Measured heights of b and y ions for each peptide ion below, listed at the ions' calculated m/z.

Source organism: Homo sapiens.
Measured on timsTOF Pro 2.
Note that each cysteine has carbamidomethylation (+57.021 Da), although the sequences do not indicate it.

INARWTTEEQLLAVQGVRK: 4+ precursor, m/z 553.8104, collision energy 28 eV
228.140 82 b4²⁺
379.238 66 y7²⁺
435.780 96 y8²⁺
459.304 75 y4
551.270 5 b9²⁺
556.351 95 y10²⁺
587.362 93 y5
615.299 40 b10²⁺
620.872 49 y11²⁺
641.352 100 b5
685.394 69 y12²⁺
686.431 65 y6
735.917 35 y13²⁺
742.399 47 b6
757.468 57 y7
786.441 60 y14²⁺
843.447 46 b7
870.552 60 y8
972.490 36 b8
983.636 29 y9
1101.532 26 b9
1229.591 26 b10

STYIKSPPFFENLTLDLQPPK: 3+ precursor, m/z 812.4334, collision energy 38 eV
244.166 37 y2
341.218 70 y3
352.150 31 b3
465.234 16 b4
469.277 19 y4
569.827 26 y10²⁺
582.361 16 y5
584.805 21 b10²⁺
593.329 23 b5
649.327 18 b11²⁺
680.361 38 b6
697.388 28 y6
706.348 38 b12²⁺
762.890 39 b13²⁺
777.414 23 b7
810.472 46 y7
813.414 37 b14²⁺
878.469 23 y15²⁺
911.520 100 y8
921.985 26 y16²⁺
986.033 25 y17²⁺
1021.535 16 b9
1024.604 15 y9
1042.575 17 y18²⁺
1048.041 20 b18²⁺
1124.107 10 y19²⁺
1138.647 30 y10
1168.604 16 b10
1267.689 8 y11
1297.646 16 b11
1411.689 14 b12

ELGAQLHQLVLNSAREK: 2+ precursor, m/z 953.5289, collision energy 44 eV
432.257 67 y3
499.251 70 b5
612.335 72 b6
704.369 100 y6
749.394 55 b7
877.453 7 b8
1029.605 75 y9
1089.605 52 b10
1157.664 49 y10
1294.723 79 y11
1316.732 16 b12
1535.865 70 y13

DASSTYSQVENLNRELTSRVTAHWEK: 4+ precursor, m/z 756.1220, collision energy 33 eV
462.235 100 y3
625.246 86 b6
771.378 44 y6
1042.038 88 y17²⁺
1155.601 83 y19²⁺

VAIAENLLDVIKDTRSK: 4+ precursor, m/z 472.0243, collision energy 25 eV
484.277 94 b5
531.301 100 y9²⁺
587.843 83 y10²⁺
598.320 68 b6
606.321 20 y5
765.928 44 y13²⁺
801.446 85 y14²⁺
847.500 28 y7
1038.583 47 b10
1061.595 51 y9

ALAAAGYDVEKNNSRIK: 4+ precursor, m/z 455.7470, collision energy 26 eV
416.298 16 y3
430.259 21 y7²⁺
455.261 16 b6
494.780 20 y8²⁺
503.330 30 y4
544.315 29 y9²⁺
601.828 38 y10²⁺
617.373 22 y5
618.325 8 b7
683.360 17 y11²⁺
711.870 35 y12²⁺
731.416 16 y6
747.389 100 y13²⁺
782.908 14 y14²⁺
818.426 23 y15²⁺
859.511 22 y7
988.553 53 y8
1087.622 28 y9
1202.649 11 y10

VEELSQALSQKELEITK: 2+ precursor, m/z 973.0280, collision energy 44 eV
358.161 100 b3
603.371 52 y5
732.414 21 y6
860.509 40 y7
988.567 7 y8
1075.599 43 y9
1342.685 15 b12
1697.896 26 b15

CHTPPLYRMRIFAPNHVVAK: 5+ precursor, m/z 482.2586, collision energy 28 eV
277.176 100 y5²⁺
298.097 93 b2
317.218 61 y3
399.145 85 b3
416.287 90 y4
496.197 45 b4
553.346 43 y5
764.441 48 y7
822.419 70 b13²⁺
927.966 60 b15²⁺

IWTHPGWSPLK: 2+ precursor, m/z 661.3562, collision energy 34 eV
260.197 60 y2
300.171 47 b2
357.250 44 y3
401.218 36 b3
444.282 45 y4
538.277 61 b4
635.330 45 b5
687.382 56 y6
692.352 49 b6
784.435 100 y7
878.431 38 b7
921.494 67 y8
965.463 49 b8
1022.542 15 y9
1062.516 42 b9
1175.600 18 b10